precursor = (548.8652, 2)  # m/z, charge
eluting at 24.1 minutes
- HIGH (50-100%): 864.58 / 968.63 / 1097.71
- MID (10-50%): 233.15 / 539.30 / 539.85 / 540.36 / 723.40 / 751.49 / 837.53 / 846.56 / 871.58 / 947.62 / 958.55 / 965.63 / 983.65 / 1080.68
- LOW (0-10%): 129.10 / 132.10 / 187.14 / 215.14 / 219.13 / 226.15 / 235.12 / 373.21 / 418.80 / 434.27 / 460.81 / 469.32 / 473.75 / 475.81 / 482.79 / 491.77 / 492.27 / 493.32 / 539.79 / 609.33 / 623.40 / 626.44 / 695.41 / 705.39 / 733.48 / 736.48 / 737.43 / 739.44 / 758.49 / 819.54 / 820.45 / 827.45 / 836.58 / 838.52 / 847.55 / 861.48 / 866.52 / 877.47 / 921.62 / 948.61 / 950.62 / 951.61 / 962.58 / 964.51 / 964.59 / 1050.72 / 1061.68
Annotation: 132.10 [y1]; 215.14 [y2-H2O]; 226.15 [b2]; 233.15 [y2]; 475.81 [y8-H2O²⁺]; 539.85 [precursor-H2O²⁺]; 540.36 [precursor-NH3²⁺]; 623.40 [b5]; 733.48 [b6-H2O]; 736.48 [int PLRQKL]; 751.49 [b6]; 758.49 [y6]; 836.58 [a7]; 846.56 [b7-H2O]; 847.55 [b7-NH3]; 864.58 [b7]; 871.58 [y7]; 947.62 [b8-H2O]; 948.61 [b8-NH3]; 950.62 [y8-H2O]; 951.61 [y8-NH3]; 965.63 [b8]; 968.63 [y8]
Candidate: KPLRQKLTL
Probability correct: 0.99
Chemical formula: C50H93N15O12; Mass error: +2.8 ppm; Share of listed intensity explained: 52%; Bonds covered: 7 of 8; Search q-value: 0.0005; Source protein: Zinc finger C3H1 domain-containing protein (ZFC3H1, O60293); Taxon: Homo sapiens; Measured neutral mass: 1095.716 Da; Order taken from the database: R4-Q5

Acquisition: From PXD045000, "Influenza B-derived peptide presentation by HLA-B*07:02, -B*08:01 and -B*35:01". The sample was prepared from Homo sapiens. Sample conditions: strain: C1R.B*07:02; material: B-lymphoblastoid cells; genotype: transfected with HLA-B*07:02; treatment: uninfected; extract: HLA class I peptides immunopurified with W6/32 antibody; fraction: pool 5. No enzymatic digestion preceded the measurement of these peptides. The mass spectrometer used for acquisition was Q Exactive.